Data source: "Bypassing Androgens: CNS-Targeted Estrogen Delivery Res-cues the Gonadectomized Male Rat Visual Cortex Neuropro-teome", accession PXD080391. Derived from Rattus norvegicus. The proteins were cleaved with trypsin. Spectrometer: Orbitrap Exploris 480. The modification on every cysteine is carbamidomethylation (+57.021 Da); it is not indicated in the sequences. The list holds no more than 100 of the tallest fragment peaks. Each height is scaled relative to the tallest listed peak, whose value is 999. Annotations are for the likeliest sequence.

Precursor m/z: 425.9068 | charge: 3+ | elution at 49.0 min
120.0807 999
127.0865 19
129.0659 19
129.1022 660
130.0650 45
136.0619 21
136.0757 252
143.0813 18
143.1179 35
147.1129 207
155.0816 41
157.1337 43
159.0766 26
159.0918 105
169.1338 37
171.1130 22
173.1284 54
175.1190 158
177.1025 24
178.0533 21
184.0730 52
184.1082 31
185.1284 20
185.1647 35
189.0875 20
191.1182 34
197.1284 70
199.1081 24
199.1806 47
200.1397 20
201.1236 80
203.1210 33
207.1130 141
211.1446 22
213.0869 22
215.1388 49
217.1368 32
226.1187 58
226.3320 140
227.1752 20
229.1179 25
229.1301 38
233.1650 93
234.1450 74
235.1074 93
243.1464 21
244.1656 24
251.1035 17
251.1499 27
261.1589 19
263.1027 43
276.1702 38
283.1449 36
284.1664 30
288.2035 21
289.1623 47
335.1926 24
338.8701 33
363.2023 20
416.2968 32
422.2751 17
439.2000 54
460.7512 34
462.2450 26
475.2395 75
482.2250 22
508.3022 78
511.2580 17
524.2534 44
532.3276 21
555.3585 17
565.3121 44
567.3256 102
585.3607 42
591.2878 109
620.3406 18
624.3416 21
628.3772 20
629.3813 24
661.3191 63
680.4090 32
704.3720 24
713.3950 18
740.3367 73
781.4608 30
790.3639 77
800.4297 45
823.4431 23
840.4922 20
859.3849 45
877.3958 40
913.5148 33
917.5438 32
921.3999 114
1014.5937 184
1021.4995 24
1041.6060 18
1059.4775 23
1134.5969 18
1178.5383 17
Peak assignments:
m/z 120.08: immonium F
m/z 129.10: y1-H2O
m/z 147.11: y1
m/z 207.11: a2
m/z 235.11: b2
m/z 363.20: b3
m/z 422.28: y3
m/z 439.20: internal-GFSF
m/z 620.34: b6
m/z 713.40: y6
m/z 800.43: y7
m/z 913.51: y8
m/z 1041.61: y9
Proposed sequence: SFKLSGFSFKK
Confidence in the match: 99%
Modified residues: none; Formula: C62H94N14O15; Calculated mass: 1274.7023 Da; Cleavages seen: 7 of 10; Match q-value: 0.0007; Protein: Myristoylated alanine-rich C-kinase substrate (Marcks, P30009); Observed mass: 1274.699 Da; Order taken from the database: S1-F2, F7-S8, F9-K10
Looks chimeric with: INKMEWWNR/3 at m/z 426.21, with y1 175.12, y2 289.16, y3 475.24, y4 661.32, y5 790.36, y6 921.40